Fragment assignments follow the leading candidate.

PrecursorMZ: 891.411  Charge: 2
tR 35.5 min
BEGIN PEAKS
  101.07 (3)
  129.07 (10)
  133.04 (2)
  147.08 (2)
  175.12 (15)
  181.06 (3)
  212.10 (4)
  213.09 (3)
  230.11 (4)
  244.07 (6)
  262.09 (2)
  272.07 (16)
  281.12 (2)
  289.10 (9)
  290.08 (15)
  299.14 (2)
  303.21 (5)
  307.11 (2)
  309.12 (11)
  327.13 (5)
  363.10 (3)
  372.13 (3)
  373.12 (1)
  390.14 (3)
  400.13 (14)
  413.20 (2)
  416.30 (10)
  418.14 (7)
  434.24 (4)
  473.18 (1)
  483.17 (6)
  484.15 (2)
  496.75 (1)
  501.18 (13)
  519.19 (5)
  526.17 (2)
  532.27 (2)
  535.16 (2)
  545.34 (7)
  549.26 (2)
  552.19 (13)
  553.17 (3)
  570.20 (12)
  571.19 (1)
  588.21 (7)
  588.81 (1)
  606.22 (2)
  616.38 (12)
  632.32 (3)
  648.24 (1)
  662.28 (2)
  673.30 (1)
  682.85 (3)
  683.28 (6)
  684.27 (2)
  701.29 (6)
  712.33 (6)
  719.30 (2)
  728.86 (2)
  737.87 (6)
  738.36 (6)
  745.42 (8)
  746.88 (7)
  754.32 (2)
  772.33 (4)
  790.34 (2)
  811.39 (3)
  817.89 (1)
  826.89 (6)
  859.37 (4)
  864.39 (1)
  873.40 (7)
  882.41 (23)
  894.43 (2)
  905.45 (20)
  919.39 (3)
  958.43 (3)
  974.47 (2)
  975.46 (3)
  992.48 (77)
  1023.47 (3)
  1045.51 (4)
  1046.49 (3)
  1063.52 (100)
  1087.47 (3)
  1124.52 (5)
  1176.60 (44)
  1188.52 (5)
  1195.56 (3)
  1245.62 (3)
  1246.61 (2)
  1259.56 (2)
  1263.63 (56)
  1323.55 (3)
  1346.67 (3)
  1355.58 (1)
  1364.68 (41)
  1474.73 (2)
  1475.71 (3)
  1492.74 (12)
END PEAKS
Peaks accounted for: y1 +R at 175.12 | y2 +K at 303.21 | y3 +L at 416.30 | y4 +E at 545.34 | y5 +A at 616.38 | y6 +E at 745.42 | y7 +C(+57.02) at 905.45 | y8 +S at 992.48 | y8²⁺ at 496.75 | y9 +A at 1063.52 | y9²⁺ at 532.27 | y10 +L at 1176.60 | y10²⁺ at 588.81 | y11 +S at 1263.63 | y11²⁺ at 632.32 | y12 +T at 1364.68 | y12²⁺ at 682.85 | y13 +Q at 1492.74 | y13²⁺ at 746.88 | y14²⁺ +C(+57.02) at 826.89 | b2 +EC(+57.02) at 290.08 | b3 +Q at 418.14 | b4 +T at 519.19 | b5 +S at 606.22 | b6 +L at 719.30 | b7 +A at 790.34 | y8-H2O at 974.47 | y8-NH3 at 975.46 | y9-H2O at 1045.51 | y9-NH3 at 1046.49 | y11-H2O at 1245.62 | y11-NH3 at 1246.61 | y12-H2O at 1346.67 | y13-H2O at 1474.73 | y13-NH3 at 1475.71 | y13-H2O²⁺ at 737.87 | y13-NH3²⁺ at 738.36 | y14-H2O²⁺ at 817.89 | b2-H2O at 272.07 | b3-H2O at 400.13 | b4-H2O at 501.18 | b5-H2O at 588.21 | b6-H2O at 701.29 | b7-H2O at 772.33 | a2 at 262.09 | a3 at 390.14 | p-H2O²⁺ at 882.41 | int QT-H2O at 212.10 | int QT at 230.11 | int C(+57.02)Q at 289.10 | Q immonium at 101.07 | C(cam) immonium at 133.04
Hits:
1) EC(+57.02)QTSLASC(+57.02)EAELKR - very strong
Mods: carbamidomethylation on C2 and carbamidomethylation on C9 | Calculated monoisotopic mass: 1780.8084 Da | Bonds covered: 14 of 14 | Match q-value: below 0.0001 | From protein: K(+) efflux antiporter 2 (KIW84_045189, A0A9D4XHX9) | Position in protein: 252-266 | Neutral mass: 1780.807 Da | Order not fixed by the main ion series: none

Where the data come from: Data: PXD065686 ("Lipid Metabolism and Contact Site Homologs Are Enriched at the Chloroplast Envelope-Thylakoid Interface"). The material is from Lathyrus oleraceus. The sample: material: chloroplast membrane fraction; extract: sucrose gradient membrane fraction, in-gel tryptic digest. Digested with trypsin. Source instrument: Orbitrap Eclipse.